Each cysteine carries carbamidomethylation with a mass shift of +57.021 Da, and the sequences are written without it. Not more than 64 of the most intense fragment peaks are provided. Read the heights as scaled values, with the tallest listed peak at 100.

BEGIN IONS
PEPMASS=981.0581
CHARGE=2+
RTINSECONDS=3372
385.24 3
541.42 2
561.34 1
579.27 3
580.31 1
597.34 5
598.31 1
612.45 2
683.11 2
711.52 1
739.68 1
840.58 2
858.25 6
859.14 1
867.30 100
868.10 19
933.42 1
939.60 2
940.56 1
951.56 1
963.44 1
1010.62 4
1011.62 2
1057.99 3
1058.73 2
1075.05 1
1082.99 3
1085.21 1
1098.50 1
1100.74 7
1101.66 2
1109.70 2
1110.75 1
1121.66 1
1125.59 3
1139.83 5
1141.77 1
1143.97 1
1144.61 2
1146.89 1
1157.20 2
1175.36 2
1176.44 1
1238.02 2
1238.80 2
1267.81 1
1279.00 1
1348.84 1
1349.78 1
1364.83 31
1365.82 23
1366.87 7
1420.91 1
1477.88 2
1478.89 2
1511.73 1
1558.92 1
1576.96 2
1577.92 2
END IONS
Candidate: EVPGTLPGTVAVEVAGVLPR
Conf.: 0.99
Molecular formula: C88H149N23O27
Theoretical neutral mass: 1960.0993 Da
Precursor error: +1.2 ppm
Share of listed intensity explained: 68%
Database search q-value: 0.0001
Source protein: AB hydrolase-1 domain-containing protein (CHLRE_03g193700v5, A0A2K3DYK2)
Taxon: Chlamydomonas reinhardtii
Precursor neutral mass: 1960.102 Da
Residues whose order the peaks leave open: E1-V2, P3-L6, P7-T9, G16-V17, L18-R20
Peak assignments: [(385.24, "y3"), (541.42, "y5"), (579.27, "b6-H2O"), (580.31, "b6-H2O iso1"), (597.34, "b6"), (598.31, "b6 iso1"), (612.45, "y6"), (683.11, "y14^2"), (711.52, "y7"), (840.58, "y8"), (867.30, "y18^2"), (939.60, "y9"), (940.56, "y9 iso1"), (951.56, "b10"), (1010.62, "y10"), (1011.62, "y10 iso1"), (1109.70, "y11"), (1110.75, "y11 iso1"), (1121.66, "b12"), (1349.78, "b14"), (1364.83, "y14"), (1365.82, "y14 iso1"), (1576.96, "b17"), (1577.92, "b17 iso1")]

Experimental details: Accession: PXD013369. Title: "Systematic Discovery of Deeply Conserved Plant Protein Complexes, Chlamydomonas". Origin (species): Chlamydomonas reinhardtii. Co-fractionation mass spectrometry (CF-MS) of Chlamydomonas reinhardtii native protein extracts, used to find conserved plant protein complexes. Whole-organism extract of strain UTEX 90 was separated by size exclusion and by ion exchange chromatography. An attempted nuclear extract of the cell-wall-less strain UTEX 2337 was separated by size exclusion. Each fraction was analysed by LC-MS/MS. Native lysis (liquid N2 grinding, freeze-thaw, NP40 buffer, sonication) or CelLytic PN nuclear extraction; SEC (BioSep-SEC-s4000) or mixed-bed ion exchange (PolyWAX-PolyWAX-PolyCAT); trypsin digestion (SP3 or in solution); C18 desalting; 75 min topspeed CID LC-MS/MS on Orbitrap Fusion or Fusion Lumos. Sample conditions: run type: fraction series; material: whole cells; fraction: 50. Peptides were generated by digestion with trypsin. The spectra were recorded with CID fragmentation. Expect fragment mass errors of up to 0.5 m/z.